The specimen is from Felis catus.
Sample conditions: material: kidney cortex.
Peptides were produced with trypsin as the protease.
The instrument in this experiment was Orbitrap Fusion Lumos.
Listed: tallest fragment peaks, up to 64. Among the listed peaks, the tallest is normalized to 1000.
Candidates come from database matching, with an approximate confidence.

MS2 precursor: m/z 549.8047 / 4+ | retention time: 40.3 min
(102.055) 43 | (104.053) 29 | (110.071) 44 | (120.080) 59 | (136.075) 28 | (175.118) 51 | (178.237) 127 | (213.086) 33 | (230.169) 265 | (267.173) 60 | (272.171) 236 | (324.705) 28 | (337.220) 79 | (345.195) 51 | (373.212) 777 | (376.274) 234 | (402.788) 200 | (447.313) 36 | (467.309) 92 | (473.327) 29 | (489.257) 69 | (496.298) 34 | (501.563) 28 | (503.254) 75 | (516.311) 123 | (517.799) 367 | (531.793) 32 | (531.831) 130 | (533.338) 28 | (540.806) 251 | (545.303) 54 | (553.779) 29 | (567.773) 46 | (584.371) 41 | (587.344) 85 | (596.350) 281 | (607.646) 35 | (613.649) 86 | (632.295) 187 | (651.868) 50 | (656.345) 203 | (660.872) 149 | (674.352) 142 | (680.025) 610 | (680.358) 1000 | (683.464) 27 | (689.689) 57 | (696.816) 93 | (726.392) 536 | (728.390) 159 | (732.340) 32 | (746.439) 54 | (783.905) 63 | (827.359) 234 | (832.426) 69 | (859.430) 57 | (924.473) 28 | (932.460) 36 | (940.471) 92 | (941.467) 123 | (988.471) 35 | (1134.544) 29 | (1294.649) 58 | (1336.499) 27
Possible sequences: {"(tmt)-FRPDMEEEEAK(tmt)K(tmt)": "99%"}
Chemical formula: C88[13C]12H161N20[15N]3O29S
Calculated monoisotopic mass: 2195.1865 Da
Explained intensity: 49%
Backbone bonds with an ion: 10 of 11
Organism: Felis catus
Precursor neutral mass: 2195.190 Da
Order not fixed by the main ion series: F1-R2
Peak labels: y1 = 376.27; y3++ = 402.79; y4++ = 467.31; y5++ = 531.83; y6++ = 596.35; y7++ = 660.87; y8++ = 726.39; y9++ = 783.91; y10++ = 832.43; b2 = 533.34; b2++ = 267.17; b4++ = 373.21; b6++ = 503.25; b7 = 1134.54; b7++ = 567.77; b8++ = 632.30; b9++ = 696.82; b10++ = 732.34; b11+++ = 607.65; y6-H2O++ = 587.34; y7-H2O++ = 651.87; b2-NH3 = 516.31; b4-NH3 = 728.39; b5-NH3 = 859.43; b6-NH3 = 988.47; precursor-H2O++++ = 545.30; PD internal = 213.09; imm E = 102.06; imm M = 104.05; imm F = 120.08; whole tag = 230.17